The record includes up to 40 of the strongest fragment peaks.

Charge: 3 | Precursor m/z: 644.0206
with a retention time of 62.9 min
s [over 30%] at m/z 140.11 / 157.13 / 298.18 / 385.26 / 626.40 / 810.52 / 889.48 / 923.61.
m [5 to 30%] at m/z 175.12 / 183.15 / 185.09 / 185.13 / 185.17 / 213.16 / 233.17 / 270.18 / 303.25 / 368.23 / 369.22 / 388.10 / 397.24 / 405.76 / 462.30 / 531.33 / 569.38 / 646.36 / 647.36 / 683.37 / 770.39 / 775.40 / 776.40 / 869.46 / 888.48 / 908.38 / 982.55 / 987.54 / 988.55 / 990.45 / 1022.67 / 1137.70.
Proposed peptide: ALDTMNFDVIK(prop)GK(prop)PIR [90%]
Mods: propionylation on K11 and propionylation on K13; Calculated mass: 1929.0394 Da; Bond coverage: 9 of 15; Order not shown by the fragments: A1-L2, D3-F7, P14-I15
Matched peaks:
mz,ion
157.13,a2
175.12,y1
185.13,b2
185.17,internal VI-28
213.16,internal VI
368.23,y3-17
385.26,y3
405.76,y6^2+
462.30,y7^2+
569.38,y4
626.40,y5
810.52,y6
869.46,b15-18^2+
908.38,b8
923.61,y7
1022.67,y8
1137.70,y9

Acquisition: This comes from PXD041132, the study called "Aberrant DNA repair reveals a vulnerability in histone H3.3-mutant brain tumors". The material is from Homo sapiens. Recorded for this sample: strain: U2OS; material: cells (histone gel bands from total extract). Proteins were subjected to digestion with trypsin. Mass spectrometer: Q Exactive HF. Fragmentation method: HCD.